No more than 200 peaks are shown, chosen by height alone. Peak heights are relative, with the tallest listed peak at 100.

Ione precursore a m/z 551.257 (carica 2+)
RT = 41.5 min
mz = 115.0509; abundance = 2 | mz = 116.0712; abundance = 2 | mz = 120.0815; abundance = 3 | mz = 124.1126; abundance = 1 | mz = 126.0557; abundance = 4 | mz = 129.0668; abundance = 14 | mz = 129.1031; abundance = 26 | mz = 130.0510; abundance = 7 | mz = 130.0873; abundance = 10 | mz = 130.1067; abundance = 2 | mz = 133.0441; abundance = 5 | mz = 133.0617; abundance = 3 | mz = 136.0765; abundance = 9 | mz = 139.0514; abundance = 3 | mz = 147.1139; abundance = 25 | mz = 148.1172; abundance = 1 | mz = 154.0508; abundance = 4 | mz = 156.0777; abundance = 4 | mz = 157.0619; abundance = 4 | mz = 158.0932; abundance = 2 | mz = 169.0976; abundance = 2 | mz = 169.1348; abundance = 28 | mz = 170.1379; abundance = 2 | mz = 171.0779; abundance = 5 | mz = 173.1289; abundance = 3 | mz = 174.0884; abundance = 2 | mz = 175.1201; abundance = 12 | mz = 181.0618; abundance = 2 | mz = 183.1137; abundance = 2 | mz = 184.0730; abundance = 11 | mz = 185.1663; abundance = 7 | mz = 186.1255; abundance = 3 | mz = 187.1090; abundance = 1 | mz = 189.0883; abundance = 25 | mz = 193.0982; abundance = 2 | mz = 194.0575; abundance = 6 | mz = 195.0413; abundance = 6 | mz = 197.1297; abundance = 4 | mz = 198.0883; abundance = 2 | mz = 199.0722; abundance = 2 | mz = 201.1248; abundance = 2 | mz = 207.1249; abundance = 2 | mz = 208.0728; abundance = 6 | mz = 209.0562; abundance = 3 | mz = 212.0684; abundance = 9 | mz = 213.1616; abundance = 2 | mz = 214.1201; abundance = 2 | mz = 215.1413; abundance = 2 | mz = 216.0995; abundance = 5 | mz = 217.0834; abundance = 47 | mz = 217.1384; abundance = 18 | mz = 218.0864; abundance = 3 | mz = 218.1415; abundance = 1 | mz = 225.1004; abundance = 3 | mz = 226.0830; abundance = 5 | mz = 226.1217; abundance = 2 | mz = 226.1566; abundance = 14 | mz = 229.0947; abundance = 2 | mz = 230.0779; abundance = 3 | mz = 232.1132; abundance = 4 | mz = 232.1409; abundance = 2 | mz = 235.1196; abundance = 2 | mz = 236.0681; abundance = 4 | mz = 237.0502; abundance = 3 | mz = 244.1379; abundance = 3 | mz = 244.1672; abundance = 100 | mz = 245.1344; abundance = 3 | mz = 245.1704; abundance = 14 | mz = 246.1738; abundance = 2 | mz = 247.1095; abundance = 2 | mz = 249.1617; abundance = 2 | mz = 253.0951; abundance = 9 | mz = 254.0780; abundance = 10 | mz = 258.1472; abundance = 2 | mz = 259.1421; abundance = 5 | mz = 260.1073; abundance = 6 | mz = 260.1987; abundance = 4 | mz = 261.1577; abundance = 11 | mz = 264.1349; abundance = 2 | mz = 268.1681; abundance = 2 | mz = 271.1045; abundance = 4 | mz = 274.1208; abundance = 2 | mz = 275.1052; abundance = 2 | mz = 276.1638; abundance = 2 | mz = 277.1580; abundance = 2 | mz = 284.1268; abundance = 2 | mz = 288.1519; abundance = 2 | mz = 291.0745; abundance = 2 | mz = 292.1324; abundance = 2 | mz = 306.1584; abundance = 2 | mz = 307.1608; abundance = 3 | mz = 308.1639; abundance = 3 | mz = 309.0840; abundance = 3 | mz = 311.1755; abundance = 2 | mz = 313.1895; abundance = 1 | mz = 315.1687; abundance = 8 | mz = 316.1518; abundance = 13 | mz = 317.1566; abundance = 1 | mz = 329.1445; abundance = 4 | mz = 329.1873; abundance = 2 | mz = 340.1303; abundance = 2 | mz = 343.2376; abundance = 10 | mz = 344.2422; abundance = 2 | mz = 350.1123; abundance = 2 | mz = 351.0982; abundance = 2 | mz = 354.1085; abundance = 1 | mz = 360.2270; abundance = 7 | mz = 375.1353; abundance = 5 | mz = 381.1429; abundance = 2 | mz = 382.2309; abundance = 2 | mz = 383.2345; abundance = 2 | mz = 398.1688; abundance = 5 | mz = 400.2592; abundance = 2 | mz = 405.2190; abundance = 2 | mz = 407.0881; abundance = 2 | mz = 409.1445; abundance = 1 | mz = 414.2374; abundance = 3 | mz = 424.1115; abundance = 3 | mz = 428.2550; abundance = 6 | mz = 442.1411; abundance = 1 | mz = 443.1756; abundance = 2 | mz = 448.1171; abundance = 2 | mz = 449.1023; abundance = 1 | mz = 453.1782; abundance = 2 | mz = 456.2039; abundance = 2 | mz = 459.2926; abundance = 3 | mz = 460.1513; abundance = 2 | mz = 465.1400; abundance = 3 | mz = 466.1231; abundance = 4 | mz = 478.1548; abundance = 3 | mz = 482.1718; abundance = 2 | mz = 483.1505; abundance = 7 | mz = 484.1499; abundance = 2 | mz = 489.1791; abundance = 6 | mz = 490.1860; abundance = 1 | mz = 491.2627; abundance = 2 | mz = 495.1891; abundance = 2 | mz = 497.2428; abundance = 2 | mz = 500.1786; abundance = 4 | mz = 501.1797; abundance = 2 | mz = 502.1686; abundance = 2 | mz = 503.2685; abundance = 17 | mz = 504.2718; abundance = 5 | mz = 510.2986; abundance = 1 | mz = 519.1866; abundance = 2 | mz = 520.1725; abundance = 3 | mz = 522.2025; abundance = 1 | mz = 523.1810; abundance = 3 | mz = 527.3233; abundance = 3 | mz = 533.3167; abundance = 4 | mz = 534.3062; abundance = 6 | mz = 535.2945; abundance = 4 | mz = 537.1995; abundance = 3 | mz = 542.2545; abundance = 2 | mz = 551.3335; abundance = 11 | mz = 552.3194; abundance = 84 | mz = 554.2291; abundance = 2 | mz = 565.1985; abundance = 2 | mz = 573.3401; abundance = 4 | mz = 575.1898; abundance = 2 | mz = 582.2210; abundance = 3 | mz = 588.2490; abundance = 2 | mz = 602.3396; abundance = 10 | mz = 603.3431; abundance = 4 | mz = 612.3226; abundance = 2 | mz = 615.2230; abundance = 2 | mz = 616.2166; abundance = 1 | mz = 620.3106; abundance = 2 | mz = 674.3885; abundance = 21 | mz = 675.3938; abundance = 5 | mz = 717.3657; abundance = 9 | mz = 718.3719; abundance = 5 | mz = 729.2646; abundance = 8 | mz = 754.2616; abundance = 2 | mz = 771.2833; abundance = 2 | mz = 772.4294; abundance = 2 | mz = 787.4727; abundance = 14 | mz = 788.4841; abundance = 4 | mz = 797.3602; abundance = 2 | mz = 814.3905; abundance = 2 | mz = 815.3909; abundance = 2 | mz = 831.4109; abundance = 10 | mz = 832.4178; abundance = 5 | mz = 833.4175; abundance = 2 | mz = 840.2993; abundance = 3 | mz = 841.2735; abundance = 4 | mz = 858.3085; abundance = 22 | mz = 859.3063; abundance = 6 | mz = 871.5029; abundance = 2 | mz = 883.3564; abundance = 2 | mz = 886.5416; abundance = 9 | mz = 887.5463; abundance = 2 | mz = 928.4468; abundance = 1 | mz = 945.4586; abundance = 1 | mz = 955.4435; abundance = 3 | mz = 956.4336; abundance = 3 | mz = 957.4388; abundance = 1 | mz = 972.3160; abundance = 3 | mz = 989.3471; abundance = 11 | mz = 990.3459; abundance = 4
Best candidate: (ac)-NNNDVC(cam)VPK (very likely)
Share of listed intensity explained: 32%
Residues the ladder does not order: none
Matched peaks: y2 = 244.1672, y1-H2O = 129.1031, y1 = 147.1139, y4 = 503.2685, y2 isotope = 245.1704, a1 = 129.0668, y2-H2O = 226.1566, y5 = 602.3396, y1-NH3 = 130.0873, b2-NH3 = 254.0780, y7 = 831.4109, y3 = 343.2376, y6 = 717.3657, b2-H2O = 253.0951, b4-NH3 = 483.1505, int(NDVC(cam)) = 489.1791, y7 isotope = 832.4178, int(DVC(cam)) = 375.1353, y6 isotope = 718.3719, C(cam) immonium = 133.0441, y4 isotope = 504.2718, b4 = 500.1786, b1 = 157.0619, b2 = 271.1045, y5 isotope = 603.3431, b5-NH3 = 582.2210, y7-NH3 = 814.3905, b4-NH3 isotope = 484.1499, y3 isotope = 344.2422, y2 2nd isotope = 246.1738, b4-H2O = 482.1718, y7 2nd isotope = 833.4175, y7-NH3 isotope = 815.3909, b4 isotope = 501.1797, precursor-H2O(2+) = 542.2545, y1-H2O isotope = 130.1067, int(NDVC(cam)) isotope = 490.1860, y8 = 945.4586, y1 isotope = 148.1172

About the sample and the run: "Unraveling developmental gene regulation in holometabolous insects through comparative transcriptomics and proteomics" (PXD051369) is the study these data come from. Biological source: Bombyx mori. Conditions of this sample: material: whole animal; time: egg, freshly laid (white); stage: egg. The protease here was trypsin. For these measurements the instrument was Orbitrap Exploris 480 and fragmentation was done by HCD.